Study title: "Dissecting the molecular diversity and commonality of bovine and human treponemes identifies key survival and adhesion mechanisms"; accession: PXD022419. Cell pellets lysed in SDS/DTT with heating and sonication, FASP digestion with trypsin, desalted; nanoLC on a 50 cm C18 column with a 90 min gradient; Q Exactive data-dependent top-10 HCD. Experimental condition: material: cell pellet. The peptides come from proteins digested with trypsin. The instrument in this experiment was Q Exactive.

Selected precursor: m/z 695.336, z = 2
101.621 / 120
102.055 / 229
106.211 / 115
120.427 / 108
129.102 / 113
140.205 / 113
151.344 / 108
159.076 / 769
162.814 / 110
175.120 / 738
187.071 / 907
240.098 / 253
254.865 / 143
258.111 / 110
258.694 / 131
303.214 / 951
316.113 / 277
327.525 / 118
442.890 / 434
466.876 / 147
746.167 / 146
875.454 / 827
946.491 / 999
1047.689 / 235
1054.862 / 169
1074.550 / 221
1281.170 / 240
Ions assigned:
- 102.055: imm. E
- 159.076: a2
- 175.120: y1
- 187.071: b2
- 303.214: y2
- 316.113: b3
- 875.454: y7
- 946.491: y8
- 1074.550: y9
Top hit: DAEQATNELDKR
Certainty: 99%
Mods: none
Elemental formula: C55H92N18O24
Theoretical neutral mass: 1388.6532 Da
Share of listed intensity explained: 67%
Cleavages seen: 6 of 11
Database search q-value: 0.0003
Order not fixed by the main ion series: D1-A2, T6-D10